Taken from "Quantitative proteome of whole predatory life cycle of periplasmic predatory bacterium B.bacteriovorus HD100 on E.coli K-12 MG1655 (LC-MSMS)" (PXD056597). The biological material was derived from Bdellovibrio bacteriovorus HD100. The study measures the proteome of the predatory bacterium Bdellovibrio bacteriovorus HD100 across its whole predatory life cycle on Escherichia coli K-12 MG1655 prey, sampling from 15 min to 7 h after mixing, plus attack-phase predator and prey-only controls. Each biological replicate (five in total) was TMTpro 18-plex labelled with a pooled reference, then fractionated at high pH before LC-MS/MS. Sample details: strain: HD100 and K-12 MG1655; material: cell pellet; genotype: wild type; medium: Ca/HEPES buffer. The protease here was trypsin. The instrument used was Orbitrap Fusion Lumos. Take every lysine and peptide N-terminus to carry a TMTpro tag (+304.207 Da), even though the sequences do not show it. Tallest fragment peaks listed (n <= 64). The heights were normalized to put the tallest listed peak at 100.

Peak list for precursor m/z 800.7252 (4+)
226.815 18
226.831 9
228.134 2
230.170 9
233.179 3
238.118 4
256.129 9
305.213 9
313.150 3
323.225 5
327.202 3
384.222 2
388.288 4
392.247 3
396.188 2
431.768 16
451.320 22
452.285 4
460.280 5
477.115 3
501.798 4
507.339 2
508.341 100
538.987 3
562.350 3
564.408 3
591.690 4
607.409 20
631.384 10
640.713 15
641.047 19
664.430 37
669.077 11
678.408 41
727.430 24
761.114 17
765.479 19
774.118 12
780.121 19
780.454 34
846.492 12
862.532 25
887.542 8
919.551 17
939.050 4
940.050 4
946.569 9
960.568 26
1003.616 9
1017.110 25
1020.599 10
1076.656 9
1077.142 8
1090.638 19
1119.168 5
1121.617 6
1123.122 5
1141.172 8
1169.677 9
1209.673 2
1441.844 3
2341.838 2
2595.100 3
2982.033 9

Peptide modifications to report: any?
No, none.

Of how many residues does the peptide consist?
Residue count: 23.

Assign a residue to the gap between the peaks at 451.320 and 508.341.
Gap 57.021: glycine (G), residue mass 57.021.

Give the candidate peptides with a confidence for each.
SGLGRPNKPIGSFLFTGPTGVGK [0.99]

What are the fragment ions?
451.320	y1
508.341	y2
607.409	y3
664.430	y4
765.479	y5
862.532	y6
431.768	y6^2
919.551	y7
460.280	y7^2
1020.599	y8
392.247	b1
562.350	b3
591.690	b12^3
960.568	b13^2
640.713	b13^3
1017.110	b14^2
678.408	b14^3
1090.638	b15^2
727.430	b15^3
1141.172	b16^2
761.114	b16^3
1169.677	b17^2
780.121	b17^3
501.798	y8-H2O^2
228.134	int(GLG)
238.118	int(TGP-H2O)
256.129	int(TGP)
313.150	int(GPTG)
305.213	tag ion
641.047	b13^3+i
780.454	b17^3+i

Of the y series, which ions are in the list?
y1, y2, y3, y4, y5, y6, y7 and y8.

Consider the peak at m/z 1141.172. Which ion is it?
m/z 1141.172 is labelled b16^2, which refers to the first 16 residues (SGLGRPNKPIGSFLFT), charge 2+.

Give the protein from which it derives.
ATP-dependent Clp protease subunit (clpA, Q6MNG8), residues 492 to 514.